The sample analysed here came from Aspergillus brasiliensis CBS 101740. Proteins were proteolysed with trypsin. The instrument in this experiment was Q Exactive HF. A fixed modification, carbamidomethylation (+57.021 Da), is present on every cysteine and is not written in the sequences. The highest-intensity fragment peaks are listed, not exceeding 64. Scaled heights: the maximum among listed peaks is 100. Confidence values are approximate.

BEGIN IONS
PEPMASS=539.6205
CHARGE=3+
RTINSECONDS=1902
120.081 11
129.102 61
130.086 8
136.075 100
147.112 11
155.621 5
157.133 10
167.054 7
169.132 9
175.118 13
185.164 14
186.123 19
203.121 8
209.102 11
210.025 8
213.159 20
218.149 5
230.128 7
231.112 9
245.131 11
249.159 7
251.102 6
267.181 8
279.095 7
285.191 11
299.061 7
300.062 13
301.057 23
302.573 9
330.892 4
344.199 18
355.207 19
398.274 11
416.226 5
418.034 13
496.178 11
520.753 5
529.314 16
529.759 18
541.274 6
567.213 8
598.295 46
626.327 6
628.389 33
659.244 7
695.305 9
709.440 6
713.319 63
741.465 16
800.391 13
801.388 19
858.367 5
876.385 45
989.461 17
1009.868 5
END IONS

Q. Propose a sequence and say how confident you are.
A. GKVLMVLYDGGEHAK
Confidence: firm
Alternatives: none in contention

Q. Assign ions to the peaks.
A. 129.102 -> y1-H2O, 130.086 -> y1-NH3, 136.075 -> imm. Y, 147.112 -> y1, 185.164 -> int VL-CO, 186.123 -> b2, 209.102 -> int HA, 213.159 -> int VL, 218.149 -> y2, 245.131 -> int LM, 251.102 -> int YD-CO, 267.181 -> b3-H2O, 279.095 -> int YD, 285.191 -> b3, 344.199 -> int VLM, 355.207 -> y3, 398.274 -> b4, 529.314 -> b5, 541.274 -> y5, 598.295 -> y6, 628.389 -> b6, 695.305 -> y7-H2O, 713.319 -> y7, 741.465 -> b7, 858.367 -> y8-H2O, 876.385 -> y8, 989.461 -> y9

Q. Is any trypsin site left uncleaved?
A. Total missed: 1 (after K2).